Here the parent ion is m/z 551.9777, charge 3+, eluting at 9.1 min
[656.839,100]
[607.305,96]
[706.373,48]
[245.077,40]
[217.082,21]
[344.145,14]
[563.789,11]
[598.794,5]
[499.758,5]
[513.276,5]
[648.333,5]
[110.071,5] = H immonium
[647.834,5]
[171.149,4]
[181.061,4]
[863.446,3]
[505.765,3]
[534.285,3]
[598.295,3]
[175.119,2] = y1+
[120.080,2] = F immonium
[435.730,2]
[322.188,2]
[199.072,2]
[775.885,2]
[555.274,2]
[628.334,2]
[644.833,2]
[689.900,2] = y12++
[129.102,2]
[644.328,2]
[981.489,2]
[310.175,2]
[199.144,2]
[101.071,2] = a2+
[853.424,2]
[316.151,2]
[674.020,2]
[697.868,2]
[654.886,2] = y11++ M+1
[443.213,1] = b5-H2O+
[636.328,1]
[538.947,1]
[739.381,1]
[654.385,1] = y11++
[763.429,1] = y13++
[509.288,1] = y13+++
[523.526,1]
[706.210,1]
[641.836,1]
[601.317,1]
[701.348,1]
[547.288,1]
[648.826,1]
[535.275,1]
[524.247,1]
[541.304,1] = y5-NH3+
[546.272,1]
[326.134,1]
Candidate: GAFANLEKHKGKTPR - 90%
Mass error: +0.1 ppm
Share of listed intensity explained: 5%
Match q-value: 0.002
Protein match: Beta-galactosidase (Amuc_1686, B2UM60)
Stretches of unproven order: G1-A2, N5-P14

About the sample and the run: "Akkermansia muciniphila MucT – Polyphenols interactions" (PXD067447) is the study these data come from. The analysed material came from Akkermansia muciniphila ATCC BAA-835. Experimental condition: strain: MucT (ATCC BAA-835); material: cells; medium: basal medium; treatment: vehicle control; time: 12 h. Proteins were digested with trypsin. Instrument: Orbitrap Exploris 480 (fragmentation by HCD).